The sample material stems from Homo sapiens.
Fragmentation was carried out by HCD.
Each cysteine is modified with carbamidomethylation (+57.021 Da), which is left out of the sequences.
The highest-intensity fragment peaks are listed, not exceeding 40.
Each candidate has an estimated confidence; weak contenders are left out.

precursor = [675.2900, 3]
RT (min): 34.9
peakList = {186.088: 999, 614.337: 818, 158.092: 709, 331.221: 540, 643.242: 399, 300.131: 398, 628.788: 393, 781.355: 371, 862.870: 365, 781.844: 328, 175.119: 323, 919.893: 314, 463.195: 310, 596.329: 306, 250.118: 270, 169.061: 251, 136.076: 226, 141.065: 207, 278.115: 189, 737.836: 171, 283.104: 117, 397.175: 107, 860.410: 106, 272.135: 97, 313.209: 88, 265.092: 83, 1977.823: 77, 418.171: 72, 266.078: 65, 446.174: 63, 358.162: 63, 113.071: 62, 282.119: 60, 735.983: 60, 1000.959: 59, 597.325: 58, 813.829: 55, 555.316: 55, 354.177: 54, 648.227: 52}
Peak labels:
175.12 y1 +R
331.22 y2 +R
614.34 y5 +PAD
860.41 y7 +MD
628.79 y11^2
862.87 y15^2
919.89 y16^2 +N
186.09 b2 +NA
300.13 b3 +N
463.20 b4 +Y
313.21 y2-H2O
596.33 y5-H2O
169.06 b2-NH3
282.12 b3-H2O
283.10 b3-NH3
158.09 a2
272.14 a3
250.12 int(NY-CO)
278.12 int(NY)
397.18 int(PSPD)
643.24 int(PSPDMD)
136.08 Imm-Y
Top candidate: NANYSSMPSPDMDPADRR
Probability: 99%
Mods: none
Chemical formula: C81H126N26O31S2
Theoretical neutral mass: 2022.8524 Da
Share of listed intensity explained: 79%
Bonds covered: 8 of 17
Precursor neutral mass: 2022.848 Da